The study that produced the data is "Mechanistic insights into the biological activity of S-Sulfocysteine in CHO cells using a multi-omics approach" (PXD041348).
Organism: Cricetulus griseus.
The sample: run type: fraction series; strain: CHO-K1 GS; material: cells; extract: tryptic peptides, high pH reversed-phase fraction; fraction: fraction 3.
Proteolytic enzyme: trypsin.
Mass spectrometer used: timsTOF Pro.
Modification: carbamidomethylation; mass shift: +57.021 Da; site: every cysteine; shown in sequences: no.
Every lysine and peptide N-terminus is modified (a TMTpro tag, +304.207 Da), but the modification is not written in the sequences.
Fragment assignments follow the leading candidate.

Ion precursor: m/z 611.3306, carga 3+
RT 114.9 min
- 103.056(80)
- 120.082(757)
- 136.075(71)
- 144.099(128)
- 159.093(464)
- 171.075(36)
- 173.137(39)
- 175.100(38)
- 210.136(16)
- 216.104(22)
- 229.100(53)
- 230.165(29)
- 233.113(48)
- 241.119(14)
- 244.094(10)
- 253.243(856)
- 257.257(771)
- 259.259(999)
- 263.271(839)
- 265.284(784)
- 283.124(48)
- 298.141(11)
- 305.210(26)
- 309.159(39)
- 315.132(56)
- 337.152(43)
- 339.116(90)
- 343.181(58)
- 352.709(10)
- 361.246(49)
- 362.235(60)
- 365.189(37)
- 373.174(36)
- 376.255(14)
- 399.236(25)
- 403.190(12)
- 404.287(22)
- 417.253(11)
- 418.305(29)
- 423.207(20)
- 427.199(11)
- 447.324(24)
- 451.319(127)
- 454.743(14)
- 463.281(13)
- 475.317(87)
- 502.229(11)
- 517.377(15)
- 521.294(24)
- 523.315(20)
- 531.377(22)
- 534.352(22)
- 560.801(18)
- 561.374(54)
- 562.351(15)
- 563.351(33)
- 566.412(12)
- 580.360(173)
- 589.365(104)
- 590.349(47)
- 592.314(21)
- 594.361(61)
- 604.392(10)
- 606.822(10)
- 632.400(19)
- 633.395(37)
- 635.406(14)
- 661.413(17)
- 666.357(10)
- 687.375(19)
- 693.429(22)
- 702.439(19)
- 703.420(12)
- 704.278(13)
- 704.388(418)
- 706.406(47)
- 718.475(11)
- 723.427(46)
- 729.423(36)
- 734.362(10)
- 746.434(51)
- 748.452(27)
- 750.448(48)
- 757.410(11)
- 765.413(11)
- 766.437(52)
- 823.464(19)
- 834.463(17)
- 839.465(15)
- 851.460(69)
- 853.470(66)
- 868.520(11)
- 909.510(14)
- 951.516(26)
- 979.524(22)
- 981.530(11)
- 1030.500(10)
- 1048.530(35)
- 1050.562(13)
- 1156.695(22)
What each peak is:
- y1+ +K, 451.319
- y2+ +E, 580.360
- y3+ +W, 766.437
- y4+ +S, 853.470
- y5+ +Q, 981.530
- b1+ +G, 362.235
- b2+ +L, 475.317
- b3+ +N, 589.365
- b4+ +D, 704.388
- b5+ +F, 851.460
- b6+ +Q, 979.524
- y2-H2O+, 562.351
- b7-H2O+, 1048.530
- a2+, 447.324
- a3+, 561.374
- a5+, 823.464
- a6+, 951.516
- F immonium, 120.082
- W immonium, 159.093
Match: GLNDFQSWEK
Probability correct: 0.99
PTMs: only the fixed ones | Theoretical neutral mass: 1830.9761 Da | Mass error: -3.4 ppm | Matched intensity: 29% | Taxon: Cricetulus griseus | Precursor neutral mass: 1830.970 Da